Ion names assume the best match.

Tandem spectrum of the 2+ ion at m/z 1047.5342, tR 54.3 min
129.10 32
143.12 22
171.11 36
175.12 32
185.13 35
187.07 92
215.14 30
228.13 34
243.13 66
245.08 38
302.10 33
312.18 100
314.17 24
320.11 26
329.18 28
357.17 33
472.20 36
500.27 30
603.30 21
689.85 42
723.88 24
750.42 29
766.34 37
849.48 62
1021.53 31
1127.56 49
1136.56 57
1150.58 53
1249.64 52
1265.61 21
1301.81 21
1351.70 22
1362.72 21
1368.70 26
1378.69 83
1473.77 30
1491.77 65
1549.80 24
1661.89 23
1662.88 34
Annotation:
mz,ion
320.11,y3
603.30,y6
243.13,b2
500.27,b5
750.42,b7
849.48,b8
1021.53,b10
1150.58,b11
1249.64,b12
1378.69,b13
689.85,b13++
1491.77,b14
1661.89,b16
245.08,y2-H2O
302.10,y3-H2O
472.20,y5-H2O
1473.77,b14-H2O
215.14,a2
143.12,int. LG-CO
171.11,int. LG
187.07,int. GE
228.13,int. GLG
357.17,int. GLGE
Possible sequences:
#1 IETGVIHVGDEVELLGLGED - 99%
Modified residues: none
Monoisotopic mass: 2093.0528 Da
Mass error: +0.5 ppm
Intensity explained: 62%
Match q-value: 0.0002
Species: Prevotella intermedia
Peptide ends: one end was not made by the enzyme
Order taken from the database: I1-E2, T3-V5, I6-H7, G9-D10, L15-G16, G18-D20

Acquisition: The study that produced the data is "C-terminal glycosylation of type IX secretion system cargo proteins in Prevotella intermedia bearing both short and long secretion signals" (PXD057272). Sample source (organism): Prevotella intermedia ATCC 25611 = DSM 20706. Experimental condition: strain: ATCC 25611; medium: brain-heart infusion and tryptic soy broth with hemin, vitamin K and cysteine; time: 24 h growth. The protease used was trypsin. The peptides were measured on Orbitrap Fusion Lumos.